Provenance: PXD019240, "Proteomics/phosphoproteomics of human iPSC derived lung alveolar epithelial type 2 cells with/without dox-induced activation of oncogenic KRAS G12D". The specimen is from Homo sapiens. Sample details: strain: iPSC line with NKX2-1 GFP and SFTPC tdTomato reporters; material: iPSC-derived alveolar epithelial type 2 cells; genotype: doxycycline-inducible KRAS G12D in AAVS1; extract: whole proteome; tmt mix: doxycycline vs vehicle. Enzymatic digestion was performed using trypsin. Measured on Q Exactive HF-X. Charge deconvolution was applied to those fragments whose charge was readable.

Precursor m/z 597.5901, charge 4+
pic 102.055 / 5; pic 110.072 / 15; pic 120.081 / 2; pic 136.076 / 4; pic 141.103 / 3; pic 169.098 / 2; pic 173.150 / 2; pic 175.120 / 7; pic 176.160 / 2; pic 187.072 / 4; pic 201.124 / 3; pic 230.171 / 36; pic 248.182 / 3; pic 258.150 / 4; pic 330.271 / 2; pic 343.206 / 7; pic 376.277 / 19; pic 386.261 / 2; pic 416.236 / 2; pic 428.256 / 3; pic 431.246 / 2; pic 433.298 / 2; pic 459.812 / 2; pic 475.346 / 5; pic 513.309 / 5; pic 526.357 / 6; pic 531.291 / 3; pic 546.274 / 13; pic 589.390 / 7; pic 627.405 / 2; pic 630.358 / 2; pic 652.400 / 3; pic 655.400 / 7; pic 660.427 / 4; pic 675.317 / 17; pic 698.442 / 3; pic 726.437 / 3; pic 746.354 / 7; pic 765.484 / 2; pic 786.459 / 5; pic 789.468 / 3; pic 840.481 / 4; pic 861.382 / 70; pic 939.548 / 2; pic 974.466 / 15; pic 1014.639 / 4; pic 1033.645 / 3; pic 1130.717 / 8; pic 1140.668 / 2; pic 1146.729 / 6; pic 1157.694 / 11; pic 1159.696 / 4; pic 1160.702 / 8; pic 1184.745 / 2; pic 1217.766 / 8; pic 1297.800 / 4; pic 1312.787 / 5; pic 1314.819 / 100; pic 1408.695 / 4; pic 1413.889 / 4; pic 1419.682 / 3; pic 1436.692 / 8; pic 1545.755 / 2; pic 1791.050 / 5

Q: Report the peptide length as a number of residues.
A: Residue count: 16.

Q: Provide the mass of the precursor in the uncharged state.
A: Mass (neutral) 2386.331 Da, computed as (m/z − 1.00728) × 4.

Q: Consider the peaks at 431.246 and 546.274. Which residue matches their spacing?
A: A difference of 115.028 is observed; it matches aspartate (D), residue mass 115.027.

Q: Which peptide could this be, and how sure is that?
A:
1. (+229.16)-NSDEADLVPAK(+229.16)EANVK(+229.16): secure, 99%

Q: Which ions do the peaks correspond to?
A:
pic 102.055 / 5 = immonium E; pic 110.072 / 15 = unassigned; pic 120.081 / 2 = unassigned; pic 136.076 / 4 = unassigned; pic 141.103 / 3 = int PA-CO; pic 169.098 / 2 = int PA; pic 173.150 / 2 = unassigned; pic 175.120 / 7 = unassigned; pic 176.160 / 2 = unassigned; pic 187.072 / 4 = int AD; pic 201.124 / 3 = unassigned; pic 230.171 / 36 = whole tag; pic 248.182 / 3 = unassigned; pic 258.150 / 4 = unassigned; pic 330.271 / 2 = unassigned; pic 343.206 / 7 = unassigned; pic 376.277 / 19 = y(1); pic 386.261 / 2 = unassigned; pic 416.236 / 2 = unassigned; pic 428.256 / 3 = unassigned; pic 431.246 / 2 = b(2); pic 433.298 / 2 = unassigned; pic 459.812 / 2 = unassigned; pic 475.346 / 5 = y(2); pic 513.309 / 5 = unassigned; pic 526.357 / 6 = int PAK(+229.16); pic 531.291 / 3 = unassigned; pic 546.274 / 13 = b(3); pic 589.390 / 7 = y(3); pic 627.405 / 2 = unassigned; pic 630.358 / 2 = unassigned; pic 652.400 / 3 = unassigned; pic 655.400 / 7 = int PAK(+229.16)E; pic 660.427 / 4 = y(4); pic 675.317 / 17 = b(4); pic 698.442 / 3 = y(9)-H2O++; pic 726.437 / 3 = int PAK(+229.16)EA; pic 746.354 / 7 = b(5); pic 765.484 / 2 = unassigned; pic 786.459 / 5 = unassigned; pic 789.468 / 3 = y(5); pic 840.481 / 4 = int PAK(+229.16)EAN; pic 861.382 / 70 = b(6); pic 939.548 / 2 = unassigned; pic 974.466 / 15 = b(7); pic 1014.639 / 4 = unassigned; pic 1033.645 / 3 = unassigned; pic 1130.717 / 8 = unassigned; pic 1140.668 / 2 = unassigned; pic 1146.729 / 6 = y(6); pic 1157.694 / 11 = unassigned; pic 1159.696 / 4 = unassigned; pic 1160.702 / 8 = unassigned; pic 1184.745 / 2 = unassigned; pic 1217.766 / 8 = y(7); pic 1297.800 / 4 = y(8)-NH3; pic 1312.787 / 5 = unassigned; pic 1314.819 / 100 = y(8); pic 1408.695 / 4 = unassigned; pic 1413.889 / 4 = y(9); pic 1419.682 / 3 = unassigned; pic 1436.692 / 8 = unassigned; pic 1545.755 / 2 = unassigned; pic 1791.050 / 5 = unassigned

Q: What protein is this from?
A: Chromobox protein homolog 1 (CBX1, P83916), residues 140 to 155.

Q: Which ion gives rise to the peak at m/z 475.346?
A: The peak at m/z 475.346 is y(2): the last 2 residues (VK), charge 1+.

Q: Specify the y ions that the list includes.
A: y1, y2, y3, y4, y5, y6, y7, y8 and y9.

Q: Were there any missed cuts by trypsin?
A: Yes, 1: after K11.